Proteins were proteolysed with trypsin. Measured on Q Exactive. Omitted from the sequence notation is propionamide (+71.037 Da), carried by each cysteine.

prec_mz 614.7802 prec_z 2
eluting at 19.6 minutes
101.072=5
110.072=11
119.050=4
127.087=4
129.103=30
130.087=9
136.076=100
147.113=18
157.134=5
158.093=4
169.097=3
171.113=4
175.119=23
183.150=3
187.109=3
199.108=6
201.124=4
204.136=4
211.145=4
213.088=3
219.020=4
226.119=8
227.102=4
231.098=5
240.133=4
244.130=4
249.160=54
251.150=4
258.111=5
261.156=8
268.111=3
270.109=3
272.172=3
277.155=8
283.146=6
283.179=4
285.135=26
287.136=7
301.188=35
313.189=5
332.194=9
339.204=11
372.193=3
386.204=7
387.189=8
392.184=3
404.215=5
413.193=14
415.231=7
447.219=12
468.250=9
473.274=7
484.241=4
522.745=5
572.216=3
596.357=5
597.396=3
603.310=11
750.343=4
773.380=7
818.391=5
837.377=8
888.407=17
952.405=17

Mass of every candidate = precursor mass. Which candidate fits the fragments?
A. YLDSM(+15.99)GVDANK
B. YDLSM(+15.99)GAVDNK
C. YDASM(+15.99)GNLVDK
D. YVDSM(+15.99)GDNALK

Choice A, YLDSM(+15.99)GVDANK. Matched fragment ions of the b and y series: 10 for A, 6 for B, 1 for C and 1 for D.

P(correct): 99%
Interpreted peaks:
129.10: y1-18
130.09: y1-17
136.08: immonium Y
147.11: y1
244.13: y2-17
249.16: a2
261.16: y2
277.16: b2
332.19: y3
392.18: b3
447.22: y4
603.31: y6
750.34: y7
773.38: y8-64
837.38: y8
888.41: y9-64
952.41: y9